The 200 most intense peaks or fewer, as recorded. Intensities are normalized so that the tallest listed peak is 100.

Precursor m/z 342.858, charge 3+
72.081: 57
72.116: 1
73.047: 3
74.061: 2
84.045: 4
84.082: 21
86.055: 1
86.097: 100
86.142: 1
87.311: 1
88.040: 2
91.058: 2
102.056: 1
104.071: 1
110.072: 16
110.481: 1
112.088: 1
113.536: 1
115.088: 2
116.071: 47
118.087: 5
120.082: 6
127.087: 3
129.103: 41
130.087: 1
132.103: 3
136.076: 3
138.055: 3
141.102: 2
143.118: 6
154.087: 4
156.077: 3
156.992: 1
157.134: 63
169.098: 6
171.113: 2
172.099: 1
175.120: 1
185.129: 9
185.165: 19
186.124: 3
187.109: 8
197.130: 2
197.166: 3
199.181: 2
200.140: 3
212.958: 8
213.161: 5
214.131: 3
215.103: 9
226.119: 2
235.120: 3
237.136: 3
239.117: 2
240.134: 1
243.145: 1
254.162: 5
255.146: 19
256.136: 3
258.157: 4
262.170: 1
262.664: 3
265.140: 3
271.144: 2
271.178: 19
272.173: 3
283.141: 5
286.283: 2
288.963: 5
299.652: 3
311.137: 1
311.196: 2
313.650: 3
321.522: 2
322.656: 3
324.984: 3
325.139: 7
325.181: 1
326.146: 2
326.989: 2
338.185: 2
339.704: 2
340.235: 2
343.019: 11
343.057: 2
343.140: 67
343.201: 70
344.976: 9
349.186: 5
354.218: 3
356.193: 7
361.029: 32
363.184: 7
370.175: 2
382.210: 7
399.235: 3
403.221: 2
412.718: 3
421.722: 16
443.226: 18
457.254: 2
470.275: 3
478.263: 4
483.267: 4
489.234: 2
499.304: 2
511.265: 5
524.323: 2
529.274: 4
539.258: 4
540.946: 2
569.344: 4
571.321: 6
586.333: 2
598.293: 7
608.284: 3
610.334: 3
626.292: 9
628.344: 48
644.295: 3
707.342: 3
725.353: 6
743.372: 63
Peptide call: ALVDGKSTHV 99%
PTMs: none
Molecular formula: C44H75N13O15
Calculated mass: 1025.5506 Da
Matched intensity: 50%
Bond coverage: 9 of 9
Species: Homo sapiens
Precursor neutral mass: 1025.552 Da
Order taken from the database: none
Marked peaks:
- 86.097: L/I immonium
- 743.372: y7
- 157.134: a2
- 72.081: V immonium
- 628.344: y6
- 84.082: K-17 immonium
- 185.165: LV-28 internal
- 255.146: y2
- 443.226: y4
- 421.722: y8(2+)
- 110.072: H immonium
- 185.129: b2
- 215.103: VD internal
- 187.109: VD-28 internal
- 356.193: y3
- 363.184: y7-18(2+)
- 725.353: y7-18
- 571.321: y5
- 118.087: y1
- 213.161: LV internal
- 478.263: y9(2+)
- 237.136: y2-18
- 186.124: GK internal
- 610.334: y6-18
- 412.718: y8-18(2+)
- 88.040: D immonium
- 326.146: STH internal
- 74.061: T immonium
- 338.185: y3-18
- 239.117: TH internal

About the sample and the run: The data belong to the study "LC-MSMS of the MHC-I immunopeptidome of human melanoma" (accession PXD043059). The sample derives from Homo sapiens. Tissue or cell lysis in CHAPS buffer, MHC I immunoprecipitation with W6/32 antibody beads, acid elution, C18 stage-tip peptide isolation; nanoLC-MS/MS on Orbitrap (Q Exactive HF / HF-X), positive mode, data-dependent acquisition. Sample details: extract: MHC class I immunoprecipitated peptides. A protease was not used on the sample before the peptides were measured.